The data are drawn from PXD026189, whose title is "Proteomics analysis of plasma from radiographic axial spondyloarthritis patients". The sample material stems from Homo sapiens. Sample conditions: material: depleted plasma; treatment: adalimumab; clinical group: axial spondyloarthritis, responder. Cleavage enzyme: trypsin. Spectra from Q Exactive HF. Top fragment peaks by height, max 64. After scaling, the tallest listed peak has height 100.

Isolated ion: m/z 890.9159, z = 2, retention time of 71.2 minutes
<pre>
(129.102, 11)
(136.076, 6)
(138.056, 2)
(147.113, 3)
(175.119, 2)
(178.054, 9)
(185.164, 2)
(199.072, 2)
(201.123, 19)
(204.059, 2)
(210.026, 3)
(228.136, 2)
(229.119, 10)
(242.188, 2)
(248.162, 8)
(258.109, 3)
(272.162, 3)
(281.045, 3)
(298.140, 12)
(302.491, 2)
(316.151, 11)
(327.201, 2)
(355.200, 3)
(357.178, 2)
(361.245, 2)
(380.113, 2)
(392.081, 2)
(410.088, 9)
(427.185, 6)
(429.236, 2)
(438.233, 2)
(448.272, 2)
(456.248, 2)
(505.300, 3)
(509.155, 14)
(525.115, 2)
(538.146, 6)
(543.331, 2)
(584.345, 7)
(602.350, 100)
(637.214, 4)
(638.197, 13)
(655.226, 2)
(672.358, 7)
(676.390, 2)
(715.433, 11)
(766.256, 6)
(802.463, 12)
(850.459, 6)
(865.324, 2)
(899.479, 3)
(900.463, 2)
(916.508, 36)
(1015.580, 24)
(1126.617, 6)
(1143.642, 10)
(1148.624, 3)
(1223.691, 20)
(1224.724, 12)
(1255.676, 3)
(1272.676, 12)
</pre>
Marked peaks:
147.113	y1 +K
248.162	y2 +T
361.245	y3 +I
448.272	y4 +S
505.300	y5 +G
602.350	y6 +P
715.433	y7 +L
802.463	y8 +S
916.508	y9 +N
1015.580	y10 +V
1143.642	y11 +Q
1272.676	y12 +E
229.119	b2 +DI
380.113	b3 +C(+47.98)
509.155	b4 +E
638.197	b5 +E
766.256	b6 +Q
865.324	b7 +V
129.102	y1-H2O
584.345	y6-H2O
899.479	y9-NH3
1126.617	y11-NH3
201.123	a2
228.136	int(QV)
258.109	int(EQ)
281.045	int(C(+47.98)E)
355.200	int(SLPG)
357.178	int(EQV)
410.088	int(C(+47.98)EE)
456.248	int(PGSIT)
538.146	int(C(+47.98)EEQ)
ID: DIC(+47.98)EEQVNSLPGSITK
Confidence: 90%
PTMs: trioxidation on C3
Matched intensity: 71%
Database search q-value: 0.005
From protein: Complement C3 (C3, P01024)
Taxon: Homo sapiens
Order not shown by the fragments: D1-I2